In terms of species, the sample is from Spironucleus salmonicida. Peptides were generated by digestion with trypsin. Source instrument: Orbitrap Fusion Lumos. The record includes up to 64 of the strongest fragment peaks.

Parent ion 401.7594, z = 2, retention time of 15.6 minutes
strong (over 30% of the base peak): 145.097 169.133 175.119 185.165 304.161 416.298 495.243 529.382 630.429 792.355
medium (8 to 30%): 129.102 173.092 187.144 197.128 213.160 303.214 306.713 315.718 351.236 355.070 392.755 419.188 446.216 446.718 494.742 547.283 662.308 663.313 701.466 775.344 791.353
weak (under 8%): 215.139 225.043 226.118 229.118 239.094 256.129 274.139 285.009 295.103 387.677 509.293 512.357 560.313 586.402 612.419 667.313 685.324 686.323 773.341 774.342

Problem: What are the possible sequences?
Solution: TATILKR (99%)

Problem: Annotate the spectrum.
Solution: 175.119 (y1); 303.214 (y2); 416.298 (y3); 529.382 (y4); 630.429 (y5); 315.718 (y5++); 701.466 (y6); 351.236 (y6++); 173.092 (b2); 274.139 (b3); 512.357 (y4-NH3); 612.419 (y5-H2O); 306.713 (y5-H2O++); 256.129 (b3-H2O); 145.097 (a2); 392.755 (precursor-H2O++); 187.144 (internal TI-CO); 197.128 (internal TI-H2O); 215.139 (internal TI)
Likely co-fragmented peptide: IVPVEDKDER (3+), giving 213.160 (b2); 304.161 (y2); 419.188 (y3); 547.283 (y4); 662.308 (y5); 791.353 (y6)